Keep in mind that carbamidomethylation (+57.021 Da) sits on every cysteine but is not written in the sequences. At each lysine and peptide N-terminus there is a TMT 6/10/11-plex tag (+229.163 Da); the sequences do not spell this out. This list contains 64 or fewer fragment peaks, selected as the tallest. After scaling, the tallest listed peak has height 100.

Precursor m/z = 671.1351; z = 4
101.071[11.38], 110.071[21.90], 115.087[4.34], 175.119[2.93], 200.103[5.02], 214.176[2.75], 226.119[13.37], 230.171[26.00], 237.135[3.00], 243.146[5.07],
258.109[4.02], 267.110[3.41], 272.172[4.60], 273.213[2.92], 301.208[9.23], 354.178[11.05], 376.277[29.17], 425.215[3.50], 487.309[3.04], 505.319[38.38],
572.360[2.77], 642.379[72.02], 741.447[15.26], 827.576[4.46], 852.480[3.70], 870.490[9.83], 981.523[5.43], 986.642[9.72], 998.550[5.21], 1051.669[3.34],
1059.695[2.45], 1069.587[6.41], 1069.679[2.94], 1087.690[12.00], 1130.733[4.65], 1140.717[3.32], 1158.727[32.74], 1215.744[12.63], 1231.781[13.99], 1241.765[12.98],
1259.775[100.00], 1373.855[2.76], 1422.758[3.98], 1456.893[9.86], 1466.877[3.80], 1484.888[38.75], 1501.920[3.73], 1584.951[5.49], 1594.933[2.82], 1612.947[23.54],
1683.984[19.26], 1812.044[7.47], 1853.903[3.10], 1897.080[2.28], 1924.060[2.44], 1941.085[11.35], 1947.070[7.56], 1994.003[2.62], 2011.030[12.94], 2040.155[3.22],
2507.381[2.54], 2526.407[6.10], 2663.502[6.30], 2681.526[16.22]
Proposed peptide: AIGTGKTATPQQAQEVHEK - secure, 99%
PTMs: only the fixed ones | Molecular formula: C108[13C]12H200N29[15N]3O36 | Intensity explained: 88% | Protein: Triosephosphate isomerase (TPI1, P60174)
Assigned peaks:
* 376.277 = y1
* 505.319 = y2
* 642.379 = y3
* 741.447 = y4
* 870.490 = y5
* 998.550 = y6
* 1069.587 = y7
* 1422.758 = y10
* 301.208 = b1
* 572.360 = b4
* 986.642 = b6
* 1087.690 = b7
* 1158.727 = b8
* 1259.775 = b9
* 1484.888 = b11
* 1612.947 = b12
* 1683.984 = b13
* 1812.044 = b14
* 1941.085 = b15
* 2040.155 = b16
* 487.309 = y2-H2O
* 852.480 = y5-H2O
* 981.523 = y6-NH3
* 1069.679 = b7-H2O
* 1140.717 = b8-H2O
* 1241.765 = b9-H2O
* 1466.877 = b11-H2O
* 1594.933 = b12-H2O
* 1924.060 = b15-NH3
* 273.213 = a1
* 1059.695 = a7
* 1130.733 = a8
* 1231.781 = a9
* 1456.893 = a11
* 1584.951 = a12
* 2681.526 = prec
* 200.103 = internal QA
* 226.119 = internal PQ
* 237.135 = internal VH
* 258.109 = internal QE
* 267.110 = internal HE
* 354.178 = internal PQQ
* 425.215 = internal PQQA
* 101.071 = imm(Q)
* 110.071 = imm(H)
* 230.171 = cleaved tag

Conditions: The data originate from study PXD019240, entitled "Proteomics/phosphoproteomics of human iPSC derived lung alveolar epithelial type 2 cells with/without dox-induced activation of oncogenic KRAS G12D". Taxon: Homo sapiens. The protease used was trypsin. Acquired on Q Exactive HF-X. Fragment m/z values are singly charged equivalents where a charge could be assigned, and as recorded otherwise.